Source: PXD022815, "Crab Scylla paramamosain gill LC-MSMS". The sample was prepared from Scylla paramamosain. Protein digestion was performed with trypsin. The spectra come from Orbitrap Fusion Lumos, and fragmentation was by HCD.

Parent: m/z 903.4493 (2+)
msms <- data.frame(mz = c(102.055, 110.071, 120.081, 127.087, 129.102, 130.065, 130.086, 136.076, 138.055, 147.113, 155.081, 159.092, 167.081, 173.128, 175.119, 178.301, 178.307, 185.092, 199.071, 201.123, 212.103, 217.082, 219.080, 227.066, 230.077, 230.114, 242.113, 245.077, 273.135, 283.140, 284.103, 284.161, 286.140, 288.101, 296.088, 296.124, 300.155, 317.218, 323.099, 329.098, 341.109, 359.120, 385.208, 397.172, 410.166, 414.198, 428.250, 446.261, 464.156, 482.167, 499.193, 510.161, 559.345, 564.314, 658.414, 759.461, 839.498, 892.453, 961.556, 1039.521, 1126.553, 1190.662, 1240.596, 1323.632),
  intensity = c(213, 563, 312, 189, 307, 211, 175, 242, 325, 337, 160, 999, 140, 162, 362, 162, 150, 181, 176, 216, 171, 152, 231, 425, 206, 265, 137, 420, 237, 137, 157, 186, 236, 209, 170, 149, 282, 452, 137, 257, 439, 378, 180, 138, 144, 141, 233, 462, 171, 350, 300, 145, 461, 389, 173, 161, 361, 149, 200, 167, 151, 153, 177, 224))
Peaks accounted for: 147.113: y1 +K | 317.218: y3 +GL | 446.261: y4 +E | 559.345: y5 +I | 658.414: y6 +V | 759.461: y7 +T | 961.556: y9 +TT | 1190.662: y11 +TQ | 245.077: b2 +ED | 359.120: b3 +N | 129.102: y1-H2O | 130.086: y1-NH3 | 428.250: y4-H2O | 227.066: b2-H2O | 341.109: b3-H2O | 102.055: a1 | 217.082: a2 | 300.155: internal IEG | 159.092: imm(W)
Assignment: EDNWATQTTTVIEGLK
Conf.: 99%
Close rivals: none
Modifications: none
Elemental formula: C78H124N20O29
Precursor error: -0.1 ppm
Matched intensity: 40%
Bonds covered: 10 of 15
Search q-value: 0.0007
Protein match: Dihydropteridine reductase (O3P69_005204, A0AAW0UAF1)
Precursor neutral mass: 1804.884 Da
Probable second peptide in the scan: AM[+15.9949]SIM[+15.9949]NSFVNDIFER/2 at m/z 903.41, with 175.119: y1 | 219.080: b2 | 564.314: y4 | 892.453: y7 | 1039.521: y8 | 1126.553: y9 | 1240.596: y10